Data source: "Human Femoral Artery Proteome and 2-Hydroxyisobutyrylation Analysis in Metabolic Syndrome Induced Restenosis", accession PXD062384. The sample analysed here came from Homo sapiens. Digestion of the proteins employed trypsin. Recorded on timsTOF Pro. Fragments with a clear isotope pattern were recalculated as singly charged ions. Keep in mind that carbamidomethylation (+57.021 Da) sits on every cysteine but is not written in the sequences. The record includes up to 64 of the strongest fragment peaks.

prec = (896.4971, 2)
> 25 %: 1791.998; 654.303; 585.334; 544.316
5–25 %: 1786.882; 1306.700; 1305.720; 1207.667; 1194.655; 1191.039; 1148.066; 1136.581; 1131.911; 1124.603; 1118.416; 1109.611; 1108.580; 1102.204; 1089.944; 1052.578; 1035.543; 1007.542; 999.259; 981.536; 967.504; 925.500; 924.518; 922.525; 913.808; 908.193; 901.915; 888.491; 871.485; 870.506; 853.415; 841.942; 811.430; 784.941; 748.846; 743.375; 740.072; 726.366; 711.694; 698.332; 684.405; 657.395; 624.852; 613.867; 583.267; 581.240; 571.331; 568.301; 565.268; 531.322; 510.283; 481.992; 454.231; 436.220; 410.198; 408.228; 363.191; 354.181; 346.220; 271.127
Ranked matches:
1) (+26.02)-VTFLGLQHWVPELAR (prob. 85%)
Modified residues: an acetaldehyde adduct on the N-terminus
Theoretical neutral mass: 1790.9832 Da
Explained intensity: 37%
Bond coverage: 7 of 14
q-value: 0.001
From protein: Lactadherin (MFGE8, Q08431)
Location: 93-107
Residues whose order the peaks leave open: V1-L4, P11-R15
What each peak is: 585.334 y5 | 684.405 y6 | 1007.542 y8 | 568.301 y9++ | 624.852 y10++ | 1305.720 y11 | 544.316 b5 | 657.395 b6 | 922.525 b8 | 1108.580 b9 | 1207.667 b10 | 1791.998 precursor